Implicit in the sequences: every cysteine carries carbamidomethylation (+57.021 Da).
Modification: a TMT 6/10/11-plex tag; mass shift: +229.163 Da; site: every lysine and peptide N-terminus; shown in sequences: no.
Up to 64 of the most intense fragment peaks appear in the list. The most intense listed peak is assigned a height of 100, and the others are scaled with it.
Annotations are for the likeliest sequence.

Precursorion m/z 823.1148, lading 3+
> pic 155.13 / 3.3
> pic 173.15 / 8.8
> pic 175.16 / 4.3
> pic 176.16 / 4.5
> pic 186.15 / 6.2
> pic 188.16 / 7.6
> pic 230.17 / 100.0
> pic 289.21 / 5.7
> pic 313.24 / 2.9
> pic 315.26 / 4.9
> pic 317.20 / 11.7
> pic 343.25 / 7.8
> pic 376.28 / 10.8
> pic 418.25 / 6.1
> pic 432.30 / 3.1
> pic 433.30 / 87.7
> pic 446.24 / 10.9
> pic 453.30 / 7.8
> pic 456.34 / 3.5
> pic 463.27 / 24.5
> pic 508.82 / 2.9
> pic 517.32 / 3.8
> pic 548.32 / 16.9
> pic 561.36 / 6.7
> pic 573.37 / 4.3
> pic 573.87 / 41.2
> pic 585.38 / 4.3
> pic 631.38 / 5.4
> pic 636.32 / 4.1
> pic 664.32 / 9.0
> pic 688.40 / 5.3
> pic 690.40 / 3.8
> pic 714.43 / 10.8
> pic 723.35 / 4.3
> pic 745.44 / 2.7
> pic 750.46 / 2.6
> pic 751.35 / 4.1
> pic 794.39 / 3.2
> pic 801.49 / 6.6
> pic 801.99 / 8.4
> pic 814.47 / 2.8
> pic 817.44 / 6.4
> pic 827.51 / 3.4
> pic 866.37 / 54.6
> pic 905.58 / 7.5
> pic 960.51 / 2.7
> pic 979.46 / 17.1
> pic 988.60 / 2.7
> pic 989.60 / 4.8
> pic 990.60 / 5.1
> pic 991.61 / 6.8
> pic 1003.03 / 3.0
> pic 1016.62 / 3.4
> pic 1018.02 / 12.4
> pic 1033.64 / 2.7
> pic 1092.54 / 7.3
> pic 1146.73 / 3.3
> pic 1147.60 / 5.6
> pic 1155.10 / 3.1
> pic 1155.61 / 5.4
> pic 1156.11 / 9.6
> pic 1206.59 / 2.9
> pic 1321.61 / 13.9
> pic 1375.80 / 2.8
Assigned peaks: 376.28 (y1); 433.30 (y2); 548.32 (y3); 905.58 (y4); 453.30 (y4++); 1033.64 (y5); 517.32 (y5++); 1146.73 (y6); 573.87 (y6++); 631.38 (y7++); 1375.80 (y8); 688.40 (y8++); 801.49 (y10++); 317.20 (b1); 446.24 (b2); 664.32 (b3); 751.35 (b4); 866.37 (b5); 979.46 (b6); 1092.54 (b7); 1206.59 (b8); 1321.61 (b9); 960.51 (b12++); 1018.02 (b13++); 1016.62 (y5-NH3); 508.82 (y5-NH3++); 1003.03 (y13-NH3++); 289.21 (a1); 418.25 (a2); 636.32 (a3); 723.35 (a4); 817.44 (p-NH3+++); 714.43 (internal DLQK); 230.17 (intact tag); 801.99 (y10++ M+1)
Leading candidate: SEW[+31.9898]SDLLNDLQKDGK (90%)
Modified residues: dioxidation on W3
Formula: C99[13C]12H178N23[15N]3O36
Theoretical neutral mass: 2466.3211 Da
Intensity explained: 76%
Cleavages seen: 14 of 14
Species: Mus musculus
Precursor neutral mass: 2466.323 Da
Order not fixed by the main ion series: none

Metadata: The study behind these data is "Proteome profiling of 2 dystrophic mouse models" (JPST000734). Taxon: Mus musculus. Proteolytic enzyme: trypsin. The instrument was Q Exactive, and the fragmentation method was HCD.